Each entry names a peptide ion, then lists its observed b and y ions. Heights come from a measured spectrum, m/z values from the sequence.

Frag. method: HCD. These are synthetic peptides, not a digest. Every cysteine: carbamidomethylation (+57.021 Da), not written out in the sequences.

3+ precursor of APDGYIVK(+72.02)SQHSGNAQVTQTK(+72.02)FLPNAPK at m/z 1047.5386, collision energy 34
<peaks>
(147.113 8%) (y1)
(169.097 8%) (b2)
(244.166 42%) (y2)
(284.124 11%) (b3)
(315.203 12%) (y3)
(341.146 13%) (b4)
(429.246 5%) (y4)
(504.209 20%) (b5)
(526.298 100%) (y5)
(617.293 15%) (b6)
(639.382 17%) (y6)
(678.333 4%) (b12^2)
(716.361 8%) (b7)
(763.865 4%) (b14^2)
(786.451 19%) (y7)
(799.384 8%) (b15^2)
(863.413 5%) (b16^2)
(916.477 9%) (b8)
(986.567 8%) (y8)
(1003.509 3%) (b9)
(1005.524 10%) (y18^2)
(1078.024 3%) (b20^2)
(1087.615 18%) (y9)
(1215.673 9%) (y10)
(1251.617 3%) (b22^2)
(1262.661 3%) (y22^2)
(1316.721 23%) (y11)
(1415.789 6%) (y12)
</peaks>

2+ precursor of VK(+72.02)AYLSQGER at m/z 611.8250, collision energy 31
<peaks>
(175.119 18%) (y1)
(300.192 44%) (b2)
(304.162 1%) (y2)
(324.192 1%) (b5^2)
(345.182 1%) (y6^2)
(361.183 3%) (y3)
(371.229 19%) (b3)
(426.714 1%) (y7^2)
(462.233 4%) (y8^2)
(489.242 8%) (y4)
(534.292 2%) (b4)
(562.291 4%) (y9^2)
(576.274 25%) (y5)
(689.358 20%) (y6)
(852.421 44%) (y7)
(862.467 1%) (b7)
(923.458 100%) (y8)
(1123.574 7%) (y9)
</peaks>

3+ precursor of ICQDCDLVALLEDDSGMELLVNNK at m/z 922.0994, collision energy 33
<peaks>
(147.113 19%) (y1)
(261.156 32%) (y2)
(274.122 10%) (b2)
(294.179 4%) (y5^2)
(375.199 100%) (y3)
(402.181 6%) (b3)
(474.267 81%) (y4)
(517.208 9%) (b4)
(587.351 44%) (y5)
(700.435 29%) (y6)
(792.265 54%) (b6)
(829.478 20%) (y7)
(905.349 58%) (b7)
(960.518 8%) (y8)
(1004.418 29%) (b8)
(1017.540 26%) (y9)
(1075.455 51%) (b9)
(1104.572 11%) (y10)
(1188.539 14%) (b10)
(1219.599 9%) (y11)
(1334.626 23%) (y12)
(1463.668 33%) (y13)
(1576.752 11%) (y14)
</peaks>

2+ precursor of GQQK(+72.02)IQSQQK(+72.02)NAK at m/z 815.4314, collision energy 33
<peaks>
(147.113 12%) (y1)
(186.087 40%) (b2)
(218.150 12%) (y2)
(314.146 47%) (b3)
(332.193 30%) (y3)
(514.262 73%) (b4)
(532.309 39%) (y4)
(627.346 13%) (b5)
(660.367 25%) (y5)
(788.426 20%) (y6)
(875.458 85%) (y7)
(970.495 7%) (b8)
(1003.517 100%) (y8)
(1116.601 88%) (y9)
(1316.717 42%) (y10)
(1444.775 9%) (y11)
</peaks>

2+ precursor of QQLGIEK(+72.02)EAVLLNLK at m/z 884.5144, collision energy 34
<peaks>
(147.113 78%) (y1)
(257.124 83%) (b2)
(260.197 37%) (y2)
(370.208 39%) (b3)
(374.240 76%) (y3)
(427.230 11%) (b4)
(487.324 79%) (y4)
(540.314 9%) (b5)
(600.408 100%) (y5)
(699.476 40%) (y6)
(770.513 59%) (y7)
(899.556 87%) (y8)
(1099.672 67%) (y9)
(1228.715 95%) (y10)
(1341.799 13%) (y11)
(1398.820 57%) (y12)
(1511.904 43%) (y13)
</peaks>

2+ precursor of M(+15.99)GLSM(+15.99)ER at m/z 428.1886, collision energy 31
<peaks>
(175.119 17%) (y1)
(205.064 32%) (b2)
(269.618 2%) (y4^2)
(304.162 15%) (y2)
(318.148 22%) (b3)
(326.160 8%) (y5^2)
(354.671 10%) (y6^2)
(405.180 2%) (b4)
(451.197 14%) (y3)
(538.229 100%) (y4)
(651.313 18%) (y5)
(708.334 30%) (y6)
</peaks>

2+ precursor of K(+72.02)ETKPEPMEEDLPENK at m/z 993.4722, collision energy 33
<peaks>
(147.113 9%) (y1)
(261.156 39%) (y2)
(330.166 37%) (b2)
(431.214 52%) (b3)
(487.251 100%) (y4)
(600.335 32%) (y5)
(601.274 7%) (y10^2)
(693.808 8%) (b11^2)
(715.362 9%) (y6)
(785.404 15%) (b6)
(1142.540 10%) (b9)
(1201.541 32%) (y10)
(1271.582 7%) (b10)
(1386.609 26%) (b11)
(1427.636 62%) (y12)
(1499.693 29%) (b12)
</peaks>

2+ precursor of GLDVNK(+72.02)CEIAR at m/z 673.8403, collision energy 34
<peaks>
(171.113 55%) (b2)
(175.119 42%) (y1)
(246.156 35%) (y2)
(286.140 100%) (b3)
(359.240 19%) (y3)
(385.208 5%) (b4)
(488.283 26%) (y4)
(699.367 5%) (b6)
(1101.525 3%) (b9)
</peaks>